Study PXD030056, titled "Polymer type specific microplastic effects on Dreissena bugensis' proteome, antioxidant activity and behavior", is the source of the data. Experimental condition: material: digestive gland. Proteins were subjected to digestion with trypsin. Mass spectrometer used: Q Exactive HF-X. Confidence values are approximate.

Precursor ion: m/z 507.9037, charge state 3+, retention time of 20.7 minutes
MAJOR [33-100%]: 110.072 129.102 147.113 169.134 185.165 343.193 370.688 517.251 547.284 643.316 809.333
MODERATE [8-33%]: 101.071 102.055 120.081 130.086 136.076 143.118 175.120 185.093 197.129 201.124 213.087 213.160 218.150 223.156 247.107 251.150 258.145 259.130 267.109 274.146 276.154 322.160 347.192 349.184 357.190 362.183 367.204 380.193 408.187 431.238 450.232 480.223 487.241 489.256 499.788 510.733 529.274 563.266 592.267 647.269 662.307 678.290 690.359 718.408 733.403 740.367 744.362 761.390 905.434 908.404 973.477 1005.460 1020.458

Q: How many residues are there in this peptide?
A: 13 amino acid residues.

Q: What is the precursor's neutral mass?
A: 1520.689 Da; that is (m/z − 1.00728) times 3.

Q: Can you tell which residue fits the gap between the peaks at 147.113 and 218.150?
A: The interval measures 71.037 and matches alanine (A), residue mass 71.037.

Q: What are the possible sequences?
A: EAWARVMDSEEAK
Confidence: 0.99

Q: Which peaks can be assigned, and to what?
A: 102.055 = a1, 129.102 = y1-18, 130.086 = y1-17, 147.113 = y1, 201.124 = y2-17, 218.150 = y2, 347.192 = y3, 357.190 = b6^2+, 480.223 = b8^2+, 563.266 = y5, 678.290 = y6, 809.333 = y7, 908.404 = y8

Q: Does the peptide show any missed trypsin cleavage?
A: 1, located after R5.

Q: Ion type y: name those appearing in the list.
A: y1, y2, y3, y5, y6, y7 and y8.

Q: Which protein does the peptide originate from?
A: AAA+ ATPase domain-containing protein (DPMN_000577, A0A9D4MFM2, Dreissena polymorpha), residues 220 to 232.